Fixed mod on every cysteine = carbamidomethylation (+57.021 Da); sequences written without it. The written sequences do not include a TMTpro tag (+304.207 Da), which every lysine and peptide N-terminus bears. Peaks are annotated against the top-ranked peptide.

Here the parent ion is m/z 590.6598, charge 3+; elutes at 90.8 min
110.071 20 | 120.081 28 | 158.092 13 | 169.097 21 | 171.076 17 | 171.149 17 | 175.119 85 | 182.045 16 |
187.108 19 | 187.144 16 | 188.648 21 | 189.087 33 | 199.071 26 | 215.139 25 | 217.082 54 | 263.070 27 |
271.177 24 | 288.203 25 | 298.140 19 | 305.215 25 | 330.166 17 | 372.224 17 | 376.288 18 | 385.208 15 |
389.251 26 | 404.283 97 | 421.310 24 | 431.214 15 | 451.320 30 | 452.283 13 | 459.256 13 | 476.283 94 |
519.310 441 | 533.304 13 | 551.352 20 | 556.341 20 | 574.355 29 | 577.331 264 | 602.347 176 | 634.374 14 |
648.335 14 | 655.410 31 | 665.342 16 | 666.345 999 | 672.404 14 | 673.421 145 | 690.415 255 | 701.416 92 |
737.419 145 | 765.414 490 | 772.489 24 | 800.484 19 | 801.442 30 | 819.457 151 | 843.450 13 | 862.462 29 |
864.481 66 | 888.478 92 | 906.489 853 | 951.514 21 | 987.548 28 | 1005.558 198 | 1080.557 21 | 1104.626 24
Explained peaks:
- y1, 175.119
- y2, 288.203
- y3, 389.251
- y4, 476.283
- y5, 577.331
- y6, 690.415
- y7, 819.457
- y8, 906.489
- y9, 1005.558
- y10, 1104.626
- b1, 404.283
- b2, 519.310
- b3, 666.345
- b4, 765.414
- b5, 864.481
- b6, 951.514
- b7, 1080.557
- y1-NH3, 158.092
- y2-NH3, 271.177
- y3-NH3, 372.224
- y4-NH3, 459.256
- y6-H2O, 672.404
- y7-H2O, 801.442
- y8-H2O, 888.478
- y9-H2O, 987.548
- b3-CH4SO, 602.347
- b3-H2O, 648.335
- b4-CH4SO, 701.416
- b5-CH4SO, 800.484
- a1, 376.288
- a4, 737.419
- VS-H2O internal, 169.097
- TS-H2O internal, 171.076
- VS internal, 187.108
- LT-CO internal, 187.144
- TS internal, 189.087
- SE-H2O internal, 199.071
- LT internal, 215.139
- SE internal, 217.082
- DM[Oxidation] internal, 263.070
- SEL internal, 330.166
- SELT internal, 431.214
- whole tag, 305.215
Likeliest peptide: VDM[Oxidation]VVSELTSTIR
Reliability: almost certain
Competing matches: none
Modifications: oxidation on M3; Monoisotopic mass: 1768.9565 Da; Precursor error: +0.6 ppm; Intensity explained: 90%; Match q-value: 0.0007; Protein match: Dynamin-1 (Dnm1, P21575); Taxon: Rattus norvegicus; Peptide ends: one end was not made by the enzyme

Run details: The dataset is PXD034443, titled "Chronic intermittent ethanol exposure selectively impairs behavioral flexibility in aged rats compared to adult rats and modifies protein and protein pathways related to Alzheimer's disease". Organism of origin: Rattus norvegicus. Sample conditions: material: hippocampus; time: aged (70 weeks old at start); tmt mix: ethanol gavage and water gavage rats; fraction: 6. Peptides were produced with trypsin as the protease. The mass spectrometer was Q Exactive HF.